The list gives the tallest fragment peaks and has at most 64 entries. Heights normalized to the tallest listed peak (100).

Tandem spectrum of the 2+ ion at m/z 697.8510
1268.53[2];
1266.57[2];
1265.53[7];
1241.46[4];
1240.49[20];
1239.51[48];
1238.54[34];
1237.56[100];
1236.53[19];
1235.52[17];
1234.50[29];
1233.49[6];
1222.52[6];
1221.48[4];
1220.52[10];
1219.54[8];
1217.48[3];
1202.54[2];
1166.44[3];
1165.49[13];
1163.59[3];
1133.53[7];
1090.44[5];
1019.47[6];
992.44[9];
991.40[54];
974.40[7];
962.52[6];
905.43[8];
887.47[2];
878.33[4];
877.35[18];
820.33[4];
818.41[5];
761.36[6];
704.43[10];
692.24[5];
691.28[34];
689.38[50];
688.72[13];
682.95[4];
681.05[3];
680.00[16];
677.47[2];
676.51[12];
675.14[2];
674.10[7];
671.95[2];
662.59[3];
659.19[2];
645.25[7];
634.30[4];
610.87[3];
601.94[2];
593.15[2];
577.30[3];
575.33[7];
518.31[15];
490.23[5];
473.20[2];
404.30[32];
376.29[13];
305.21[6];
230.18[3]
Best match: [+304.2071]-VNGEGGSGGNSR, probability 99%
Calculated mass: 1393.6871 Da
Error: +0.3 ppm
Protein: Lysine-specific demethylase RSBN1L (RSBN1L, Q6PCB5)
Position in protein: 56-67
Taxon: Homo sapiens
Neutral mass: 1393.687 Da
Peak identities: 376.29 (a1+), 404.30 (b1+), 473.20 (y5-NH3+), 490.23 (y5+), 518.31 (b2+), 575.33 (b3+), 577.30 (y6+), 634.30 (y7+), 676.51 (a4+), 688.72 (prec-H2O++), 691.28 (y8+), 692.24 (y8+ isotope), 704.43 (b4+), 761.36 (b5+), 818.41 (b6+), 820.33 (y9+), 877.35 (y10+), 878.33 (y10+ isotope), 887.47 (b7-H2O+), 905.43 (b7+), 962.52 (b8+), 974.40 (y11-NH3+), 991.40 (y11+), 992.44 (y11+ isotope), 1019.47 (b9+), 1133.53 (b10+), 1202.54 (b11-H2O+), 1220.52 (b11+), 1221.48 (b11+ isotope)

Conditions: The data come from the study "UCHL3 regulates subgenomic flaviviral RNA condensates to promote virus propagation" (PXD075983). organism=Homo sapiens. Sample details: strain: HEK293; material: streptavidin pulldown of cell lysate; extract: biotinylated proteins (BASU proximity labelling, streptavidin enrichment); mixed conditions: ZIKV sfRNA-BoxB or control RNA motif, Zika virus or mock infection. Proteins were proteolysed with trypsin. Acquired on Q Exactive HF with CID. The fragment scans are low resolution (about ±0.5 m/z).